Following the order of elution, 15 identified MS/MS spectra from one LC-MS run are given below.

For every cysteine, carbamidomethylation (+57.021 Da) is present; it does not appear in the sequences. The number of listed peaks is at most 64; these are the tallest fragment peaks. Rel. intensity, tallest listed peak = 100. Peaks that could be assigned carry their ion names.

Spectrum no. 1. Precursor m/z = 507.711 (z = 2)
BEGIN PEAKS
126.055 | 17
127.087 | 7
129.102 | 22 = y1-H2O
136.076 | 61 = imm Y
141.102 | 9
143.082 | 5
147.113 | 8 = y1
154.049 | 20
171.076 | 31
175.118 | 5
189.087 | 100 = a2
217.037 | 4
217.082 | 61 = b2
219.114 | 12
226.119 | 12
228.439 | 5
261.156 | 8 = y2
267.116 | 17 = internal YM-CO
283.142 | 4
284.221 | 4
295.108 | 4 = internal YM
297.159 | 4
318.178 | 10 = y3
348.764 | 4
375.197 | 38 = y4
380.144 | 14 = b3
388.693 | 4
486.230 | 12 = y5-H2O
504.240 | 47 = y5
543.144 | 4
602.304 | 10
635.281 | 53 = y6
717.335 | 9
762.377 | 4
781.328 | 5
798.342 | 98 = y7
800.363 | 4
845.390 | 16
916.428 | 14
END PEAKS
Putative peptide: SEYMEGGNK, high
Monoisotopic mass: 1013.4124 Da
Explained intensity: 72%

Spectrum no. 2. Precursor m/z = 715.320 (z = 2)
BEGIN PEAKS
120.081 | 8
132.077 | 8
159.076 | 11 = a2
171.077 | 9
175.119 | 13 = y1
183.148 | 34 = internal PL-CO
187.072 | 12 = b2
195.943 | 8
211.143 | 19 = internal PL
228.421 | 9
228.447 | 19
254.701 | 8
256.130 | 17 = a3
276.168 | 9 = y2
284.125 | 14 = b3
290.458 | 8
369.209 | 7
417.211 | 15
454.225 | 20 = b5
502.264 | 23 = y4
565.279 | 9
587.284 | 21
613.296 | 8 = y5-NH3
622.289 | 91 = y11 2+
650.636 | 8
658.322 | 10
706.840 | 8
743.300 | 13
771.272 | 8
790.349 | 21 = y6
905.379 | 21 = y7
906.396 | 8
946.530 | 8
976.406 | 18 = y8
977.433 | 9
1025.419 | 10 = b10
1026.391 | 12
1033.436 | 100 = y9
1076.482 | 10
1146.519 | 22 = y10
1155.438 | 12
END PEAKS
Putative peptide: ADPLGADCQPETR, high
Monoisotopic mass: 1428.6303 Da
Explained intensity: 66%
Protein: Heparan-alpha-glucosaminide N-acetyltransferase (Hgsnat, A0A8I5ZT54)
Organism: Rattus norvegicus

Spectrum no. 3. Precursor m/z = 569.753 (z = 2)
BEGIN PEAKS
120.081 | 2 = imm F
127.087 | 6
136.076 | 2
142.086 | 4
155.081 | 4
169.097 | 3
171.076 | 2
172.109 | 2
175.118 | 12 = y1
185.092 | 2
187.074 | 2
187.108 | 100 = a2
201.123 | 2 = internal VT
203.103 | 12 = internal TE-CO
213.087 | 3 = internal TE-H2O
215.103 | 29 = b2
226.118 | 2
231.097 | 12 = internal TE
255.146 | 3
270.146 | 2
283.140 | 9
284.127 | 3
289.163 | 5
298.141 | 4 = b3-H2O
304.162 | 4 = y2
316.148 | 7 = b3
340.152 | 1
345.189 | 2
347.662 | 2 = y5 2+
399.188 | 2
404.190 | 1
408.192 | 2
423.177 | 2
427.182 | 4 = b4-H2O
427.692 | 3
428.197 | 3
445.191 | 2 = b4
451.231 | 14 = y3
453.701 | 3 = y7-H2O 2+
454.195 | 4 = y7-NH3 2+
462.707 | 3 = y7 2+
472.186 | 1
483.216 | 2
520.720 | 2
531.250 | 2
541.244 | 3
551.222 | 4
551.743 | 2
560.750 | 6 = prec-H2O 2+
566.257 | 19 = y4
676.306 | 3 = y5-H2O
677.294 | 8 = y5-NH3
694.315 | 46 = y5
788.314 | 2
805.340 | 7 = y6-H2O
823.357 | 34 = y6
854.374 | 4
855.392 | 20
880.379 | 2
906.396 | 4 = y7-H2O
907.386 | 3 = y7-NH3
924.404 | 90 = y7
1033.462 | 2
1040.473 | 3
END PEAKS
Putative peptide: DVTEQDFER, high
Monoisotopic mass: 1137.4938 Da
Explained intensity: 79%
Protein: Collagen type VI alpha 6 chain (Col6a6, D3ZL10)
Organism: Rattus norvegicus

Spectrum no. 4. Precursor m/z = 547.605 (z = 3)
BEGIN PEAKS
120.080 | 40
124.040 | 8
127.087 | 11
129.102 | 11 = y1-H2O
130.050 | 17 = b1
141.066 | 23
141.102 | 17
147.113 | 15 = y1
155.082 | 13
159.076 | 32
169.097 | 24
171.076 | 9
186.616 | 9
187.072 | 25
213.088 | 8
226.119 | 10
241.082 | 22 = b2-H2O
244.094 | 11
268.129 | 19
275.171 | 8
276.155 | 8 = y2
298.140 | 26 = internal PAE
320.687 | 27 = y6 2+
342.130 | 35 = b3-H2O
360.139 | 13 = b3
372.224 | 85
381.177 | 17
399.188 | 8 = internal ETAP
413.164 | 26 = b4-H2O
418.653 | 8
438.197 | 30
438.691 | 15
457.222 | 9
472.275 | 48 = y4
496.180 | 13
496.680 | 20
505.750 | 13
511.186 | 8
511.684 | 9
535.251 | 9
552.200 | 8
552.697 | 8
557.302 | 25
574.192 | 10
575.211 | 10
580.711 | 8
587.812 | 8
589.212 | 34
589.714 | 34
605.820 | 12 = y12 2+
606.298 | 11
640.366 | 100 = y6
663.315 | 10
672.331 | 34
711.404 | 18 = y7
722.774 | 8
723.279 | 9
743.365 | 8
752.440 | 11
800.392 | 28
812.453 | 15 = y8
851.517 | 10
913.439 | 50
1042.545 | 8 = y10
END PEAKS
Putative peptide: [Acetyl]-SETAPAETTAPAPVEK, high
Monoisotopic mass: 1639.7941 Da
Explained intensity: 33%
Protein: Histone H1.5 (H1-5, D3ZBN0)
Organism: Rattus norvegicus

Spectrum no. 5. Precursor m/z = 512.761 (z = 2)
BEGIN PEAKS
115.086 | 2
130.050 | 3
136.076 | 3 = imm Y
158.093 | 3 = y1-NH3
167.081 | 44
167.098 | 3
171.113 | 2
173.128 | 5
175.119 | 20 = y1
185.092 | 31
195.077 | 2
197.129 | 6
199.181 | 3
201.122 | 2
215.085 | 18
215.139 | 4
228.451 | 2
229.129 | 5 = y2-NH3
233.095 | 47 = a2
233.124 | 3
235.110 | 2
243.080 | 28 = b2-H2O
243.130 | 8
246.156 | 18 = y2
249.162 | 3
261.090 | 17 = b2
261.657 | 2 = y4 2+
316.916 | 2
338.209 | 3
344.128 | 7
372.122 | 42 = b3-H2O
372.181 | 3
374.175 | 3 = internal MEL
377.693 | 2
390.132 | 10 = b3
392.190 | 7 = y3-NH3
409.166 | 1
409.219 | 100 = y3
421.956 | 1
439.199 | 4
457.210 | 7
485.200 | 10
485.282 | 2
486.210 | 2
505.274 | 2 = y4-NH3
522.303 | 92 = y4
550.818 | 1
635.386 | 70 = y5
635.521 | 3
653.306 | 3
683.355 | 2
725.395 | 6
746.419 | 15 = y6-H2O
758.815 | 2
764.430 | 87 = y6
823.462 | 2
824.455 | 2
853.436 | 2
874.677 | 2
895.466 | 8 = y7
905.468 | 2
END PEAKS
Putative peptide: EMELIYAR, high
Monoisotopic mass: 1023.5059 Da
Explained intensity: 74%
Protein: Major vault protein (Mvp, Q62667)
Organism: Rattus norvegicus

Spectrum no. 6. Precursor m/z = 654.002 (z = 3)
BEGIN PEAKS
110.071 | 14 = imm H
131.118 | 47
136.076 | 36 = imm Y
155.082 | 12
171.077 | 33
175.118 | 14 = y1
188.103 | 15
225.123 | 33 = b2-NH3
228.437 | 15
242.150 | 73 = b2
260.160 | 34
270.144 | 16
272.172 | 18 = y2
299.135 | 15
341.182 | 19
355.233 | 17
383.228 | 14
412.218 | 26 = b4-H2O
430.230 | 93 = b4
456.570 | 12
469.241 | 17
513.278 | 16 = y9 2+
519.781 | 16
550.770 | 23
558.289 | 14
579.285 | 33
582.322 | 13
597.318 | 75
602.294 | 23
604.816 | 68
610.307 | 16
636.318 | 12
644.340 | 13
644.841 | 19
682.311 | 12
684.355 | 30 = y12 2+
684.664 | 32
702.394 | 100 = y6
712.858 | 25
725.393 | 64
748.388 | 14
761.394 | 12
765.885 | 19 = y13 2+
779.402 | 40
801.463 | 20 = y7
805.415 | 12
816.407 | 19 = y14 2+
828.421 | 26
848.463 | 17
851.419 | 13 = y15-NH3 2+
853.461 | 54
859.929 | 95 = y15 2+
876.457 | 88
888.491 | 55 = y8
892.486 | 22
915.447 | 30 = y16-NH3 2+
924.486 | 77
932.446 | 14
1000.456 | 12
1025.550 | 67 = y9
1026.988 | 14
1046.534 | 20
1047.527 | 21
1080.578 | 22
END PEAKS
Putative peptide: IQSTYDQVHSVPAYVPR, high
Monoisotopic mass: 1958.9850 Da
Explained intensity: 39%
Protein: ABI family member 3 binding protein (Abi3bp, A0A8I6AGS4)
Organism: Rattus norvegicus

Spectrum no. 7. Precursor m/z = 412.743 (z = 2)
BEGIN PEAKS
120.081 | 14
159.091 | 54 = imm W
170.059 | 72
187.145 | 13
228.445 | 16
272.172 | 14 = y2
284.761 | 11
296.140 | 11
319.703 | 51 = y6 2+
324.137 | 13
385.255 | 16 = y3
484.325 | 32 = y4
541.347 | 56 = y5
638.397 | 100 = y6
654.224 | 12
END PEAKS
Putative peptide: WPGVLPR, high
Monoisotopic mass: 823.4705 Da
Explained intensity: 67%

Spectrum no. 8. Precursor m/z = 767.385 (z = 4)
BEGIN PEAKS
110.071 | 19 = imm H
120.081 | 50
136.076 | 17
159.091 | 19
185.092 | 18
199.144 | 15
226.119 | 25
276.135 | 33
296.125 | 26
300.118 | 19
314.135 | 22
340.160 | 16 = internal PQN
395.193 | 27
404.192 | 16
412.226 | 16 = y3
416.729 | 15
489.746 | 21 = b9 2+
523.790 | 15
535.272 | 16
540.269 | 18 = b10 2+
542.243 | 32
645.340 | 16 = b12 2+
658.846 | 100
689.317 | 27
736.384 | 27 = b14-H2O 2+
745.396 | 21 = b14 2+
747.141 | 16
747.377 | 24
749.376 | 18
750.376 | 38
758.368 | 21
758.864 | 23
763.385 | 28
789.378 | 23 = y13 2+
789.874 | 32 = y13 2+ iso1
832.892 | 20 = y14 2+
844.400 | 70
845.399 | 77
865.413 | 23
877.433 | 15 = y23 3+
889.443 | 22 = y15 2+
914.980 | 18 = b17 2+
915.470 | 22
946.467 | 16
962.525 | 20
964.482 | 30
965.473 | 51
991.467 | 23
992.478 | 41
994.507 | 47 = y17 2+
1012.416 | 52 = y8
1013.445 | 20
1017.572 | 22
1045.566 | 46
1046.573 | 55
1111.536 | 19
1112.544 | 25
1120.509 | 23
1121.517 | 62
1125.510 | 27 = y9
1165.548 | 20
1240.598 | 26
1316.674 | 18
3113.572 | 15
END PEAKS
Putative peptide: VSIHSLGHM[Oxidation]TPILSPQNLLSCDTHHQK, fairly high
Monoisotopic mass: 3065.5175 Da
Explained intensity: 23%
Protein: Tubulointerstitial nephritis antigen-like (Tinagl1, Q9EQT5)
Organism: Rattus norvegicus

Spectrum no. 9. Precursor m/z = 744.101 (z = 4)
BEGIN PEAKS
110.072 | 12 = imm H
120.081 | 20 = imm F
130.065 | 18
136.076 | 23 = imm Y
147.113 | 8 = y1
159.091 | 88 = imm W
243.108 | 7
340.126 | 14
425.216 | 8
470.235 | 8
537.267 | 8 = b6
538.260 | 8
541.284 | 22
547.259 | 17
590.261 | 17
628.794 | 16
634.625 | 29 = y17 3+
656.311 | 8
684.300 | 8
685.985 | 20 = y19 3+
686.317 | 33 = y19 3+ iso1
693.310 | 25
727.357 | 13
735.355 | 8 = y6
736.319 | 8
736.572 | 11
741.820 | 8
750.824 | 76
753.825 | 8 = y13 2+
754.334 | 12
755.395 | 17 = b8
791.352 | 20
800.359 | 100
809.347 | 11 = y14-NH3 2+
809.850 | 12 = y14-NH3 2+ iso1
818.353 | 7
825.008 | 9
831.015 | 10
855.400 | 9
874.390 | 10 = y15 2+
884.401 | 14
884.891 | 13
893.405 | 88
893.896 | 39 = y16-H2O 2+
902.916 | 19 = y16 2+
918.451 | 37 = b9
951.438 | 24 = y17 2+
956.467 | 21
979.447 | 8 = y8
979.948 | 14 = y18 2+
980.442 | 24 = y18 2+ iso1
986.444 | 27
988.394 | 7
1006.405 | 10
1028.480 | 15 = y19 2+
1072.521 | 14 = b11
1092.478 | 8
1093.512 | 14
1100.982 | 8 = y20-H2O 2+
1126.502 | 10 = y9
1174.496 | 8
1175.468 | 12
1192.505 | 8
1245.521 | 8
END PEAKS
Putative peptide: GGTLAHAFYPGPGIQGDAHFDEAETWTK, fairly high
Monoisotopic mass: 2972.3729 Da
Explained intensity: 43%
Protein: Macrophage metalloelastase (Mmp12, Q63341)
Organism: Rattus norvegicus
Apparently also in the isolation window: QNNICFDNWWVDEYHTQADHSAAR (4+), giving b2 243.108, b4 470.235, y5 541.284, y6 656.311, b8 1006.405, y10 1093.512

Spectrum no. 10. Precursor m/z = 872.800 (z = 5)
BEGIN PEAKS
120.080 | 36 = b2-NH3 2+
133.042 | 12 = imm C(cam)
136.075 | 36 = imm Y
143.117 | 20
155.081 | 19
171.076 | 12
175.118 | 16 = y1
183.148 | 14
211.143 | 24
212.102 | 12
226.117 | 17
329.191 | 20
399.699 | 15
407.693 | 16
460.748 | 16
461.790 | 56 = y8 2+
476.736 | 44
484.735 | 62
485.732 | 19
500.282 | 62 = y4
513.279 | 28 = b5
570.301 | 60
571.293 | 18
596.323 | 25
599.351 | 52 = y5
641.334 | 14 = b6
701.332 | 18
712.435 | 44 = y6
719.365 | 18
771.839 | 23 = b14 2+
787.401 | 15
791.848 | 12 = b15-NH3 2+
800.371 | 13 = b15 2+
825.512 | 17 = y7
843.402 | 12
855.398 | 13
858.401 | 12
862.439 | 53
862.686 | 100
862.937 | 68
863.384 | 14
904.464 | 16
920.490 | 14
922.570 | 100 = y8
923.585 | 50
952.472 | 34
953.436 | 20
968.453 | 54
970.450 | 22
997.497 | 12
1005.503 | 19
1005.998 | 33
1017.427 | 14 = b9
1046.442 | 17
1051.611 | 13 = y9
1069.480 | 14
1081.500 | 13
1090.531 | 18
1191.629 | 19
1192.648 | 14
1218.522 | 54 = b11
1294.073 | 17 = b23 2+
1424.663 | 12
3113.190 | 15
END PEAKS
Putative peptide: VRAEGQSCESNPNLGYPCSHVMLSCCEGEEPLIVPEVR, fairly high
Monoisotopic mass: 4358.9487 Da
Explained intensity: 35%
Protein: Fibulin-2 (Fbln2, G3V6X1)
Organism: Rattus norvegicus

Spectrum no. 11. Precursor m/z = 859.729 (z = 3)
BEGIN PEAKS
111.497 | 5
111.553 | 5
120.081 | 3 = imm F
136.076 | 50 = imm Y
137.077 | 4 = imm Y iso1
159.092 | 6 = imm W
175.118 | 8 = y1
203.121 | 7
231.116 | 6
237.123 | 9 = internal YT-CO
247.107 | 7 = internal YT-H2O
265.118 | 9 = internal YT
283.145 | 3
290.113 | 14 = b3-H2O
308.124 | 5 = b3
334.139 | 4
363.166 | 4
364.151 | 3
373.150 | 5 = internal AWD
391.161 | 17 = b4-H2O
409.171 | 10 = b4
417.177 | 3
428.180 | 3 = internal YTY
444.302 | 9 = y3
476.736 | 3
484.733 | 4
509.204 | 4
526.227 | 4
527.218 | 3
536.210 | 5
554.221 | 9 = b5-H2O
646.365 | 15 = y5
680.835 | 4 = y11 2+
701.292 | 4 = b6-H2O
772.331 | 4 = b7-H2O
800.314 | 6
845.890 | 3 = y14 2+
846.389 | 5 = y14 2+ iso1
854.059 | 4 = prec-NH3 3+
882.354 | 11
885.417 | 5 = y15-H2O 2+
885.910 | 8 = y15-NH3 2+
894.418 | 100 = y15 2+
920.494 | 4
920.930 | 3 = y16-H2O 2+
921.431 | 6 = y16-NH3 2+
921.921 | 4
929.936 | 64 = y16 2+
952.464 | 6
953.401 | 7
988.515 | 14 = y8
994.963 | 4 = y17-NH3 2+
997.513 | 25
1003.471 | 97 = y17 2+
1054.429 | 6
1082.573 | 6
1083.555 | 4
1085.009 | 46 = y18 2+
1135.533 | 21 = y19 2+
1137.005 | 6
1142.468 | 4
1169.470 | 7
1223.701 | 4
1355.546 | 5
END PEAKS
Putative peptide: GSYTYFAPSNEAWDNLDSDIRR, high
Monoisotopic mass: 2576.1568 Da
Explained intensity: 77%

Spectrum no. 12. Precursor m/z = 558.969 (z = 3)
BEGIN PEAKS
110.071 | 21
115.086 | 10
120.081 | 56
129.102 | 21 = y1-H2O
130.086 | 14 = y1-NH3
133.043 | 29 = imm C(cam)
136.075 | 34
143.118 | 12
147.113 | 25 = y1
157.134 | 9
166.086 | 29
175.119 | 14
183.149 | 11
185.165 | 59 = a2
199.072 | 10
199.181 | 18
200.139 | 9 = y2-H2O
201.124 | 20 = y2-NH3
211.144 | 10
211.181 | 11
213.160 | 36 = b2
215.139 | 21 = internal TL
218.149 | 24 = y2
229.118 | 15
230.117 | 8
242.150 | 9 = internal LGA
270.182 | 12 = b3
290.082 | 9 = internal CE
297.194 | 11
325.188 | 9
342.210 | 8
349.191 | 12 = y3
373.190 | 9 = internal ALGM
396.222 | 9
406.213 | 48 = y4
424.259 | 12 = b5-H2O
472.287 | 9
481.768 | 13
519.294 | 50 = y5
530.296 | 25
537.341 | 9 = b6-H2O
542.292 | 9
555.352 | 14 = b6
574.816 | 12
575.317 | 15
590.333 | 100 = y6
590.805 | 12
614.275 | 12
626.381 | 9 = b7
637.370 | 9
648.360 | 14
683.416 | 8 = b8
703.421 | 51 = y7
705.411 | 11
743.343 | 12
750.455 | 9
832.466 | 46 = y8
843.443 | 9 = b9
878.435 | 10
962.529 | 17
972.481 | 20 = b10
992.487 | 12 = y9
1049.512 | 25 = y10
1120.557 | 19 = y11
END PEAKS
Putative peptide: VLGATLAGCELALGMAK, high
Monoisotopic mass: 1673.8844 Da
Explained intensity: 60%

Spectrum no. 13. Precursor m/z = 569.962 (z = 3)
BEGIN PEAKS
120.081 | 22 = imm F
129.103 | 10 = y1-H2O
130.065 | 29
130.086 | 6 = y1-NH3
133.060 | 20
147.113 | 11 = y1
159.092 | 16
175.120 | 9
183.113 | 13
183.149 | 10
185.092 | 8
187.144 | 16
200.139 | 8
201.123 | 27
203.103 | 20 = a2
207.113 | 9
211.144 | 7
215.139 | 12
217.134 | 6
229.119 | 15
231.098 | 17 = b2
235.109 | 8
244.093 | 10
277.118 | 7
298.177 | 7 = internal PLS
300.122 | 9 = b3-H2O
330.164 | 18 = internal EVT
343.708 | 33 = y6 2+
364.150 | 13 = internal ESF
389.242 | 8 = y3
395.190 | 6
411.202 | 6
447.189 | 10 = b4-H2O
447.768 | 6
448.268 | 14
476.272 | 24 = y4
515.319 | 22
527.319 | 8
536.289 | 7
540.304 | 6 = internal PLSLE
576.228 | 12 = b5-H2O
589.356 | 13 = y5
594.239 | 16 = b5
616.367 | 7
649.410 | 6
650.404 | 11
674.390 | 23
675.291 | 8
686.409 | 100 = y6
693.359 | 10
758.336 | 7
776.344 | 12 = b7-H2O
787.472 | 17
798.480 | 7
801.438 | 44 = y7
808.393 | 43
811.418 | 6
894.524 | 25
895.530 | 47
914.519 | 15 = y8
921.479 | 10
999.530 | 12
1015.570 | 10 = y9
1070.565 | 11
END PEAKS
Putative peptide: TESFEVTLDPLSLEK, high
Monoisotopic mass: 1706.8614 Da
Explained intensity: 44%
Protein: Coagulation factor XIII A chain (F13a1, O08619)
Organism: Rattus norvegicus
Apparently also in the isolation window: KADIVFLLDGSINFR (3+), giving y1 175.120, b2 200.139, b5 527.319, b6 674.390, b7 787.472, y7 808.393, y8 921.479

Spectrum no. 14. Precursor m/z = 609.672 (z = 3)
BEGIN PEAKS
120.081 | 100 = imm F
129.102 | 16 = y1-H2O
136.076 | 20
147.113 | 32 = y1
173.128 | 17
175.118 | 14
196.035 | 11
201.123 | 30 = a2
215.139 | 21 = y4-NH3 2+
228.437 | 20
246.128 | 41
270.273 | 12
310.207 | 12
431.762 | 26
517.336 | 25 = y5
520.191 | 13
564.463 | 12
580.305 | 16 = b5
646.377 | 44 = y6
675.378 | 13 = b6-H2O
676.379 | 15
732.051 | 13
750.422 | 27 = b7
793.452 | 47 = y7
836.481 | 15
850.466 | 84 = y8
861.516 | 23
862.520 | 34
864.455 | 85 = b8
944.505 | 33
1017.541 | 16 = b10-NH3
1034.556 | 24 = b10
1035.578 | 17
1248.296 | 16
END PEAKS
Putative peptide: DIIHTIGNLGFEASLVK, high
Monoisotopic mass: 1825.9938 Da
Explained intensity: 61%
Protein: Copper-transporting ATPase 1 (Atp7a, P70705)
Organism: Rattus norvegicus

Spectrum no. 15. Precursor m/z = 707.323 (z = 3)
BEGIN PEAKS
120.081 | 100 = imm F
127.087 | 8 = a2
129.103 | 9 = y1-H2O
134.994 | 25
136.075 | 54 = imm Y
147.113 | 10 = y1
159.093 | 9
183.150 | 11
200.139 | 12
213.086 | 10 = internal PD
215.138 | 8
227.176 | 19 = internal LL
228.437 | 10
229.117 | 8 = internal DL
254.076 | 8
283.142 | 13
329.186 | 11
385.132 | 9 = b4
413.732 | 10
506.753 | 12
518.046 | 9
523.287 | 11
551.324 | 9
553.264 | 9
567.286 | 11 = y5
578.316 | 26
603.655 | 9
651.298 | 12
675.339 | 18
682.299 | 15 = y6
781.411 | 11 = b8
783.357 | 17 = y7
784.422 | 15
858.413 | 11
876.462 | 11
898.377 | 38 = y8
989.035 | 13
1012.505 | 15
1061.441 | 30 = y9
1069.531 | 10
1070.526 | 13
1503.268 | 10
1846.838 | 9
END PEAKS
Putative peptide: GPDDLLLGMFYDTDDASFK, fairly high
Monoisotopic mass: 2118.9456 Da
Explained intensity: 51%
Protein: CD302 antigen (Cd302, Q5FVR3)
Organism: Rattus norvegicus

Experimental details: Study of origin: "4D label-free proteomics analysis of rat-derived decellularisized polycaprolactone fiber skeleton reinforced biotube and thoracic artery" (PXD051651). Organism of origin: Rattus norvegicus. Decellularized scaffolds trypsin-digested; peptides separated on EASY-nLC 1000 nano-UHPLC, NSI ionization, analysed label-free (4D) on Orbitrap Exploris 480. The sample: material: decellularized polycaprolactone fiber reinforced biotube. Peptides were generated by digestion with trypsin. Fragment ions were generated by HCD.